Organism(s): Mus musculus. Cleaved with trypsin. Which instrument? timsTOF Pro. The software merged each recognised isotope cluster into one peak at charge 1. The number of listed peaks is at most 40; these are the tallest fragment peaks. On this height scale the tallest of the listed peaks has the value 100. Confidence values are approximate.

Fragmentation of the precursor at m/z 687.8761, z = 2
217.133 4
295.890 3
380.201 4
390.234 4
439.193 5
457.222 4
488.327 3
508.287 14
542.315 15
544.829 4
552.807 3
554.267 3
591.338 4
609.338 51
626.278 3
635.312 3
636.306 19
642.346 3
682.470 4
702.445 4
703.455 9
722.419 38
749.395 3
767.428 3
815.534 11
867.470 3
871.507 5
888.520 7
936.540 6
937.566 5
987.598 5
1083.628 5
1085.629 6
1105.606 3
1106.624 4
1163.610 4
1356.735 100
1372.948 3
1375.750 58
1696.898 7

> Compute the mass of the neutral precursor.
Mass (neutral) 1373.738 Da, computed as (m/z − 1.00728) × 2.

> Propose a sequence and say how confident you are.
- QYFK[hydroxyisobutyryl]ITLYGR | 90%

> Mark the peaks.
508.287 (y4); 609.338 (y5); 722.419 (y6); 936.540 (y7); 1083.628 (y8); 542.315 (y8^2); 439.193 (b3); 867.470 (b6); 635.312 (b4-H2O); 636.306 (b4-NH3); 749.395 (b5-NH3)

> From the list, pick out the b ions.
b3 and b6.

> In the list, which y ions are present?
y4, y5, y6, y7 and y8.

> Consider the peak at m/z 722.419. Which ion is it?
m/z 722.419 is y6: the last 6 residues (ITLYGR), charge 1+.

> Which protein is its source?
Neutrophil gelatinase-associated lipocalin (Lcn2, P11672), residues 153 to 162; number of other genes with the same peptide: 1.